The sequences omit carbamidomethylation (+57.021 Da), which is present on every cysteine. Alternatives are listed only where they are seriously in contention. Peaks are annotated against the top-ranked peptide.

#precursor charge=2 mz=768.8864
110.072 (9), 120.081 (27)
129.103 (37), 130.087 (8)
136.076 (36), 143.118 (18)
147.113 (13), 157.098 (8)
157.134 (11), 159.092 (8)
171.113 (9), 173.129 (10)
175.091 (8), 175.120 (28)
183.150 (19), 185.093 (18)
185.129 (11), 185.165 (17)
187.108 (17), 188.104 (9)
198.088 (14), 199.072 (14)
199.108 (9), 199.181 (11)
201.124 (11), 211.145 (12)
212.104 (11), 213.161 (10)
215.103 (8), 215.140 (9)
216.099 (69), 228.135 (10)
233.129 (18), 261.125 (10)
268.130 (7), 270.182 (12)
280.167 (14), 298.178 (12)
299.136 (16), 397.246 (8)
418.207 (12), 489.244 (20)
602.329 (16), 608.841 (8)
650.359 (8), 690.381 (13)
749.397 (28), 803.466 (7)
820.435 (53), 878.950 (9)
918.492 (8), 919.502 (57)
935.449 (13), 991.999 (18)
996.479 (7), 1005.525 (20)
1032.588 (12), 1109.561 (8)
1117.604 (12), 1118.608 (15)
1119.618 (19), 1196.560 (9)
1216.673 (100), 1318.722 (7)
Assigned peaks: 120.081 immonium F, 129.103 a2, 157.098 b2, 175.120 y1, 270.182 b3, 602.329 b6, 935.449 y8, 1196.560 y10
Suggested sequence: GVIANFNAAEMMIR
Probability: 0.90
Molecular formula: C66H109N19O19S2
Error: -0.4 ppm
Observed mass: 1535.758 Da
Residues whose order the peaks leave open: G1-V2, N5-F6, N7-I13

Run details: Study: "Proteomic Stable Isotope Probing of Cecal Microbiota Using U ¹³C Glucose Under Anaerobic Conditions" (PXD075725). The digestion used trypsin. Mass spectrometer: Orbitrap Fusion Lumos. Fragmentation method: HCD.